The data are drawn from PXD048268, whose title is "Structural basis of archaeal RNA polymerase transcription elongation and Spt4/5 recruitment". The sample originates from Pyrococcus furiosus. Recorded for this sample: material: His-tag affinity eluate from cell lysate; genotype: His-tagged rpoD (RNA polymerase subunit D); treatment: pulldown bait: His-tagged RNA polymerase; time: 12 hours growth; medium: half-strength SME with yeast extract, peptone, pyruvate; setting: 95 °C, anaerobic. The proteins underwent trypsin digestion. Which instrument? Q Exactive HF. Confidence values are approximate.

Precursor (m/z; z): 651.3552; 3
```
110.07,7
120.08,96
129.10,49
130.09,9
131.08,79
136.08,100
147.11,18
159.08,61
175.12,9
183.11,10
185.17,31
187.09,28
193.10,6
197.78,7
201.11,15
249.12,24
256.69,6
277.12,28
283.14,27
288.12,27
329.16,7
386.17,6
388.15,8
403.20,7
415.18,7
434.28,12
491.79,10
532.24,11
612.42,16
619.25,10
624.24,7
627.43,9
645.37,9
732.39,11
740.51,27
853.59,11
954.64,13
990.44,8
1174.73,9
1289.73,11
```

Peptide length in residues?
Residue count: 17.

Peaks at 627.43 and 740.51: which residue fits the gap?
The match is leucine or isoleucine (L/I): gap 113.08, residue mass 113.08.

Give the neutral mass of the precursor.
In daltons, 1951.044, from (m/z − 1.00728) × 3.

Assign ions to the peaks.
120.08,imm F
129.10,y1-H2O
130.09,y1-NH3
131.08,a2
136.08,imm Y
147.11,y1
159.08,b2
249.12,int(EF-CO)
277.12,int(EF)
288.12,b3
627.43,y5
740.51,y6
853.59,y7
954.64,y8
1174.73,y10

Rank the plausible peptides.
SAEFEVDGYTLIVRPKK
Est. probability: 99%
Also possible: none

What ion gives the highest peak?
Peak m/z 136.08 -> imm Y: the immonium ion of tyrosine.

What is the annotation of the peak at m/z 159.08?
The ion b2 accounts for m/z 159.08: the first 2 residues (SA), charge 1+.

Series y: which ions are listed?
y1, y5, y6, y7, y8 and y10.